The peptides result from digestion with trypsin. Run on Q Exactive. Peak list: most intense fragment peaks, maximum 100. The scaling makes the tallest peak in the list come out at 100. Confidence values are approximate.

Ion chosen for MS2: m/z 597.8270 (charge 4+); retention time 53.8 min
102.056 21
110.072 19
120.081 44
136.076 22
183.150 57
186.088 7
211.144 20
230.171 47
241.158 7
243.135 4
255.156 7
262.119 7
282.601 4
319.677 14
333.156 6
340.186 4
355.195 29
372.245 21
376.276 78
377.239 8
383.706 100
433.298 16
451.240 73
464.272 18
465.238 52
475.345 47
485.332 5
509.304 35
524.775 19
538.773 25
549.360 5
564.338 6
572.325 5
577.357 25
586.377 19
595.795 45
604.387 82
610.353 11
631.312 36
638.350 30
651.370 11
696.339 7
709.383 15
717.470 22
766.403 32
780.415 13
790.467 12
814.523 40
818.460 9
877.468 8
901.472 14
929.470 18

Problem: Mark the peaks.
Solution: y1 +K(+229.16) = 376.276; y2 +V = 475.345; y3 +E = 604.387; y4 +I = 717.470; y5 +P = 814.523; b2 +(+229.16)-AA = 372.245; b3 +H = 509.304; b3(2+) = 255.156; b4 +E = 638.350; b4(2+) = 319.677; b5 +A = 709.383; b5(2+) = 355.195; b6 +G = 766.403; b6(2+) = 383.706; b7 +Y = 929.470; b7(2+) = 465.238; b8(2+) +F = 538.773; b9(2+) +N = 595.795; b10(2+) +A = 631.312; y3-H2O = 586.377; a4 = 610.353; a7 = 901.472; internal PI-CO = 183.150; internal NA = 186.088; internal PI = 211.144; internal EI = 243.135; internal FN = 262.119; internal FNA = 333.156; internal PIE = 340.186; E immonium = 102.056; H immonium = 110.072; F immonium = 120.081; Y immonium = 136.076; cleaved tag = 230.171

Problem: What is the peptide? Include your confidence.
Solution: (+229.16)-AAHEAGYFNAEIAPIEVK(+229.16)
Certainty: 0.99
Next best: n/a
Likely also present: (+229.16)-FSLPGSPPESMGK(+229.16)/3 at m/z 597.99, with y2 = 433.298; b2 = 464.272; y3 = 564.338; b3 = 577.357; y4 = 651.370; y5 = 780.415; b6 = 818.460; y6 = 877.468